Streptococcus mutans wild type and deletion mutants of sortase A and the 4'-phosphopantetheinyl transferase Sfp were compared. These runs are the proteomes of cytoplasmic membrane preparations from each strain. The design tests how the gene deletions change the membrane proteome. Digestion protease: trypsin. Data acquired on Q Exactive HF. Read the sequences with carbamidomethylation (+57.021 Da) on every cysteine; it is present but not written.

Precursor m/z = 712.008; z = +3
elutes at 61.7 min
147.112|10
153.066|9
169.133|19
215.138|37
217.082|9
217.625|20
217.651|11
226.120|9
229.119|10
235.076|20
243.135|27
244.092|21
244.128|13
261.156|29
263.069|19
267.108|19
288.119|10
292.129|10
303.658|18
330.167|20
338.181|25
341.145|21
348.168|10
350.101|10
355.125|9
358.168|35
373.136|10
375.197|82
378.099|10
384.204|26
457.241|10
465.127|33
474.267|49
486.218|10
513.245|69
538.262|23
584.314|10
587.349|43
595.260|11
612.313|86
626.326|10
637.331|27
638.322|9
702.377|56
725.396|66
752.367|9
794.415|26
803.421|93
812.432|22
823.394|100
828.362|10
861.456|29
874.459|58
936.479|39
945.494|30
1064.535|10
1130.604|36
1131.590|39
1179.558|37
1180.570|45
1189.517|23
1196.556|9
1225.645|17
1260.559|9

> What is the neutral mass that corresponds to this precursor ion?
Result 2133.002 Da; calc: (m/z − 1.00728) × 3.

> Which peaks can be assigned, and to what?
147.11 = y1, 217.08 = TD internal, 229.12 = EV internal, 235.08 = SM[Oxidation] internal, 244.13 = y2-NH3, 261.16 = y2, 263.07 = M[Oxidation]D internal, 267.11 = HE internal, 288.12 = ATD internal, 330.17 = TDL internal, 350.10 = SM[Oxidation]D internal, 358.17 = y3-NH3, 373.14 = DDAA internal, 375.20 = y3, 384.20 = b3, 457.24 = y4-NH3, 465.13 = SM[Oxidation]DD internal, 474.27 = y4, 513.25 = b4, 584.31 = a5, 587.35 = y5, 595.26 = b10^2+, 612.31 = b5, 702.38 = y6, 725.40 = b6, 794.42 = b7-H2O, 803.42 = y7, 812.43 = b7, 874.46 = y8, 945.49 = y9, 1189.52 = b10, 1196.56 = b11-CH4SO, 1260.56 = b11

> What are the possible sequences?
VFHEVLSM[Oxidation]DDAATDLVNNK
Assignment confidence: confident, 99%
Apparently also in the isolation window: IEDQLGEVAEYR, 2+, precursor 711.35. Ions: 243.14 = b2, 338.18 = y2, 486.22 = b4, 538.26 = y4, 637.33 = y5, 823.39 = y7, 936.48 = y8, 1064.54 = y9, 1179.56 = y10